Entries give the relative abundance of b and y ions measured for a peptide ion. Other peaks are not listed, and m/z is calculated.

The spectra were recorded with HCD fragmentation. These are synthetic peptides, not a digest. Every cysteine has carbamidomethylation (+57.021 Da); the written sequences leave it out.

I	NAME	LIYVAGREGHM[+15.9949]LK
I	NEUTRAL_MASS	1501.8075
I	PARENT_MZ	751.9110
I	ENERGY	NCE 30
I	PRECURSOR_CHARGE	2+
|Mass|Intensity|ion|
|:---|:---|:---|
|147.113|16|y1|
|227.175|75|b2|
|260.197|21|y2|
|390.239|55|b3|
|407.232|25|y3|
|489.307|12|b4|
|507.761|11|y9 2+|
|548.799|53|b10 2+|
|557.295|22|y10 2+|
|622.316|100|b11 2+|
|638.827|88|y11 2+|
|678.858|40|b12 2+|
|695.369|28|y12 2+|
|773.467|8|b7|
|902.509|14|b8|
|943.478|38|y8|
|959.531|12|b9|
|1014.515|54|y9|
|1096.590|28|b10|
|1113.583|29|y10|
|1276.647|45|y11|
END

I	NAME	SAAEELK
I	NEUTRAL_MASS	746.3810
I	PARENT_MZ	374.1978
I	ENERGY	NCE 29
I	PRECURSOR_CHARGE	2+
|Mass|Intensity|ion|
|:---|:---|:---|
|147.113|18|y1|
|159.076|52|b2|
|230.114|3|b3|
|260.197|37|y2|
|295.163|2|y5 2+|
|330.682|1|y6 2+|
|359.156|1|b4|
|389.239|12|y3|
|518.282|21|y4|
|589.319|100|y5|
|660.356|19|y6|
END

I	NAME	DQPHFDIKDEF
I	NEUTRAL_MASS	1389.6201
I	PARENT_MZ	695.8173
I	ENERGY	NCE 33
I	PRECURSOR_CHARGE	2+
|Mass|Intensity|ion|
|:---|:---|:---|
|166.086|57|y1|
|244.093|100|b2|
|295.129|6|y2|
|341.146|8|b3|
|383.685|1|y6 2+|
|410.156|6|y3|
|457.219|2|y7 2+|
|478.204|25|b4|
|525.748|68|y8 2+|
|538.251|39|y4|
|548.757|13|b9 2+|
|574.275|95|y9 2+|
|613.278|18|b10 2+|
|625.273|14|b5|
|651.335|27|y5|
|740.300|38|b6|
|766.362|20|y6|
|853.384|35|b7|
|913.430|32|y7|
|981.479|5|b8|
|1050.489|16|y8|
|1096.506|5|b9|
|1147.542|28|y9|
|1225.548|2|b10|
END

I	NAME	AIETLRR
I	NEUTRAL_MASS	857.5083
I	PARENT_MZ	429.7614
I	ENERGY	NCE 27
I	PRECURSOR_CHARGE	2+
|Mass|Intensity|ion|
|:---|:---|:---|
|175.119|100|y1|
|185.128|74|b2|
|273.180|61|y4 2+|
|337.701|33|y5 2+|
|394.243|46|y6 2+|
|415.219|8|b4|
|545.352|23|y4|
|674.394|52|y5|
|684.404|56|b6|
END

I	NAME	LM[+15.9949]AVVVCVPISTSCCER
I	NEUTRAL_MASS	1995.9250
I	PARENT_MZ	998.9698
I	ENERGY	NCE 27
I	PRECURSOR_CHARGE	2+
|Mass|Intensity|ion|
|:---|:---|:---|
|175.119|2|y1|
|261.127|16|b2|
|304.162|1|y2|
|332.164|25|b3|
|431.232|32|b4|
|464.192|1|y3|
|530.301|22|b5|
|624.223|1|y4|
|629.369|11|b6|
|711.255|4|y5|
|789.400|14|b7|
|812.303|3|y6|
|888.468|10|b8|
|899.335|11|y7|
|1012.419|2|y8|
|1109.471|100|y9|
|1208.540|18|y10|
|1368.570|41|y11|
|1467.639|39|y12|
|1566.707|27|y13|
|1665.776|3|y14|
|1736.813|5|y15|
END

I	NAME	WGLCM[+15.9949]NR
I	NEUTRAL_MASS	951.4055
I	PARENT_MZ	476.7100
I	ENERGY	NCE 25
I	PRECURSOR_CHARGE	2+
|Mass|Intensity|ion|
|:---|:---|:---|
|175.119|4|y1|
|244.108|32|b2|
|289.162|5|y2|
|298.618|3|y4 2+|
|355.160|14|y5 2+|
|357.192|8|b3|
|383.670|3|y6 2+|
|436.197|58|y3|
|517.223|2|b4|
|596.228|55|y4|
|664.258|1|b5|
|709.312|35|y5|
|766.333|100|y6|
|778.301|1|b6|
END